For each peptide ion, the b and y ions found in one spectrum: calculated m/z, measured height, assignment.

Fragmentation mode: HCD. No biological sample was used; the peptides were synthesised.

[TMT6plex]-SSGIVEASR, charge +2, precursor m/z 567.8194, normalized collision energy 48
```text
175.119,"74" y1
262.151,"12" y2
317.202,"16" b1
333.188,"50" y3
404.234,"12" b2
461.256,"75" b3
561.299,"8" y5
574.340,"100" b4
673.408,"35" b5
731.405,"7" y7
802.451,"20" b6
818.437,"6" y8
873.488,"2" b7
```

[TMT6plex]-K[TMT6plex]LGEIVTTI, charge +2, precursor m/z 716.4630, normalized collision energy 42
```text
132.102,"3" y1
233.150,"8" y2
443.792,"100" b4^2
500.334,"39" b5^2
549.868,"18" b6^2
587.428,"5" b1
600.392,"4" b7^2
700.512,"2" b2
757.534,"2" b3
886.576,"14" b4
999.660,"5" b5
1098.729,"2" b6
```

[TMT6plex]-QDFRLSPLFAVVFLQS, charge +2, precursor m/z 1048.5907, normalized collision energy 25
```text
234.108,"9" y2
347.193,"6" y3
358.229,"2" b1
473.256,"23" b2
494.261,"5" y4
593.329,"5" y5
667.377,"4" b9^2
702.896,"4" b10^2
752.430,"21" b11^2
801.964,"59" b12^2
875.498,"66" b13^2
932.040,"82" b14^2
976.541,"5" b6
996.069,"100" b15^2
1186.678,"3" b8
1333.747,"3" b9
1404.784,"4" b10
1503.852,"8" b11
1602.921,"9" b12
1623.926,"10" y14
1749.989,"2" b13
```

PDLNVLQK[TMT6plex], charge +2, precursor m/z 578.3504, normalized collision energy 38
```text
213.087,"79" b2
326.171,"31" b3
376.276,"69" y1
440.214,"44" b4
504.334,"74" y2
539.282,"14" b5
617.418,"100" y3
716.487,"24" y4
830.530,"20" y5
943.614,"5" y6
1058.641,"5" y7
```

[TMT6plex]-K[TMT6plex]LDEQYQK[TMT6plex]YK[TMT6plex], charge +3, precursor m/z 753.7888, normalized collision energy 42
```text
376.276,"100" y1
408.273,"50" b3^2
448.802,"12" y3^2
472.794,"16" b4^2
536.824,"41" b5^2
539.339,"70" y2
587.428,"66" b1
658.392,"32" y6^2
682.385,"14" b7^2
700.512,"15" b2
722.914,"19" y7^2
780.427,"12" y8^2
815.539,"94" b3
861.014,"21" b8^2
896.597,"25" y3
944.582,"24" b4
1024.656,"18" y4
1072.640,"28" b5
1235.704,"15" b6
1363.762,"20" b7
1444.820,"10" y7
```